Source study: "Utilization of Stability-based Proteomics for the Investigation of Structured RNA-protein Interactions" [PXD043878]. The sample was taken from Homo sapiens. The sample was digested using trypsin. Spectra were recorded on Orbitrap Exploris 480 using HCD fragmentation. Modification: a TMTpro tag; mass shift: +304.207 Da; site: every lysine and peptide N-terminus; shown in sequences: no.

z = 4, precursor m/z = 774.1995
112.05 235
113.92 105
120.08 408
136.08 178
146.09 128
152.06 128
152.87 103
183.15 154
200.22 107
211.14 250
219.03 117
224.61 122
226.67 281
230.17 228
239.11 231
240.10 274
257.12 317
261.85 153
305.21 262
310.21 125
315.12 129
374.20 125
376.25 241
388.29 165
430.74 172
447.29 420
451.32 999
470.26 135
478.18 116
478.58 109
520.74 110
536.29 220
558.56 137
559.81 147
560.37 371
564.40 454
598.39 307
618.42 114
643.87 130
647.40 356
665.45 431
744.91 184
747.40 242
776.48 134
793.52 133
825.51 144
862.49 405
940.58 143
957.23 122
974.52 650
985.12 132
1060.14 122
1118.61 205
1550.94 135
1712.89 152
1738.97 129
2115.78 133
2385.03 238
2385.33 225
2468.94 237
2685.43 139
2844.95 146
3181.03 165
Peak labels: 451.32 y1 +K | 564.40 y2 +L | 665.45 y3 +T | 793.52 y4 +Q | 940.58 y5 +F | 376.25 b1 +A | 447.29 b2 +A | 560.37 b3 +L | 647.40 b4 +S | 862.49 b6 +SQ | 1118.61 b8 +QQ | 776.48 y4-NH3 | 120.08 immonium F | 305.21 whole tag
Interpretation: AALSSQQQQQLALLLQQFQTLK, 0.99
Theoretical neutral mass: 3092.7843 Da; Mass error: -5.0 ppm; Matched intensity: 36%; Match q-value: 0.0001; Source protein: GRB10-interacting GYF protein 2 (GIGYF2, Q6Y7W6); Protein positions: 646-667; Organism: Homo sapiens; Precursor neutral mass: 3092.769 Da; Stretches of unproven order: S5-Q6, Q9-Q17